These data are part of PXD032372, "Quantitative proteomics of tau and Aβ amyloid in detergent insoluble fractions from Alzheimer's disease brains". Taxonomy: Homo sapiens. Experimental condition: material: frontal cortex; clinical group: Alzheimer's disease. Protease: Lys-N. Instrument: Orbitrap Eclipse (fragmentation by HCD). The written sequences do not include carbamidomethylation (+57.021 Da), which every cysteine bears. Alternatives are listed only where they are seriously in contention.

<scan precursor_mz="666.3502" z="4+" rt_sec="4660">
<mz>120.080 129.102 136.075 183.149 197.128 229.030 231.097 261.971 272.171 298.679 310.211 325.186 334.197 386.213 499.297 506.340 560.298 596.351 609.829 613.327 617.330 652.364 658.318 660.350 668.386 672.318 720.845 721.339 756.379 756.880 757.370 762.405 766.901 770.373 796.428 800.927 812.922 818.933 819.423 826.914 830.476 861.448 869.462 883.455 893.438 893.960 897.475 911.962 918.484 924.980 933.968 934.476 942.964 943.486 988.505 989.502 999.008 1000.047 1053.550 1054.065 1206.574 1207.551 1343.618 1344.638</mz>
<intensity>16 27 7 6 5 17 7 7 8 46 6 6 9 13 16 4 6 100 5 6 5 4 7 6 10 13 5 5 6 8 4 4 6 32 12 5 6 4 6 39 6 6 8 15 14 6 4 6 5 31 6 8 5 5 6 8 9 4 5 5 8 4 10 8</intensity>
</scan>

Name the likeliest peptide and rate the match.
KDQLQTFSEEHPVLLTEAPLNPR (prob. 99%)

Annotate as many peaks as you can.
* 596.35 = y5
* 298.68 = y5^2
* 826.91 = b14^2
* 770.37 = b13^2
* 924.98 = b16-H2O^2
* 499.30 = y4
* 120.08 = immonium F
* 883.46 = b15^2
* 672.32 = b11^2
* 386.21 = y3
* 796.43 = y7
* 1343.62 = b11
* 334.20 = y6^2
* 272.17 = y2
* 989.50 = b17-H2O^2
* 934.48 = b16^2+i
* 1206.57 = b10
* 231.10 = internal-TE
* 310.21 = internal-PVL
* 933.97 = b16^2
* 613.33 = b5
* 861.45 = b7
* 325.19 = internal-PLN
* 197.13 = internal-PV
* 720.85 = b12^2
* 897.48 = y8